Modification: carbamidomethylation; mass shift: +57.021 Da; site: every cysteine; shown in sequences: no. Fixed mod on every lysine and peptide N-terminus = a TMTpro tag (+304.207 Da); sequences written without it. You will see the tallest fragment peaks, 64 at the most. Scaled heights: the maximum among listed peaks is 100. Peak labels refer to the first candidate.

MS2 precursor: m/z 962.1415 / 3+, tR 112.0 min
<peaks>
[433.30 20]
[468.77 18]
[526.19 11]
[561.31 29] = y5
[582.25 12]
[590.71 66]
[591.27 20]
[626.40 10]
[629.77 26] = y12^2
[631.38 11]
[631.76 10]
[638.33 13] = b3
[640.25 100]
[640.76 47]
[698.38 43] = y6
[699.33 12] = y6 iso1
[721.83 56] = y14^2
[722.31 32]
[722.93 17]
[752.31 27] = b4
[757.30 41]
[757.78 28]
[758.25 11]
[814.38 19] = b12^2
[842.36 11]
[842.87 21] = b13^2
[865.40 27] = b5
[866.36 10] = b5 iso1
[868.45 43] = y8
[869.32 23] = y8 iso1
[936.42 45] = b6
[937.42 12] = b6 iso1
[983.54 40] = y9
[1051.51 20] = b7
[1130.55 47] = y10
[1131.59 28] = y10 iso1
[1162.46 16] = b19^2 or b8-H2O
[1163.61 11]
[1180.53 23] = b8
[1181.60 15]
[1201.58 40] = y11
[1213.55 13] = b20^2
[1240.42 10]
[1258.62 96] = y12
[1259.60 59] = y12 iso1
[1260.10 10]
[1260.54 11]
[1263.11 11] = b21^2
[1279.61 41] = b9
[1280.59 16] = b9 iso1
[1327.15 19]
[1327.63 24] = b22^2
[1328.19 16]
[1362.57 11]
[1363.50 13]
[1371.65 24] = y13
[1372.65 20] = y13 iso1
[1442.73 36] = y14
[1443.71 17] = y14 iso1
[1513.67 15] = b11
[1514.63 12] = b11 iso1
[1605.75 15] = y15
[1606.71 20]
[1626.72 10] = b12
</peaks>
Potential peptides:
#1 MSDNLADEVYALGAFDGLHTVEGR [99%]
PTMs: only the fixed ones
Elemental formula: C119[13C]7H195N31[15N]2O42S
Precursor mass error: -0.2 ppm
Matched intensity: 63%
Bond coverage: 19 of 23
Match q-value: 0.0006
Neutral mass: 2883.403 Da

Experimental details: The origin of the sample is Macaca mulatta. Sample details: run type: fraction series; material: seminal fluid; mixed conditions: pre-THC, moderate THC, heavy THC and post-discontinuation samples plus pooled reference. Proteins were digested with trypsin. Instrument of acquisition: Orbitrap Fusion. The fragment scans are low resolution (about ±0.5 m/z).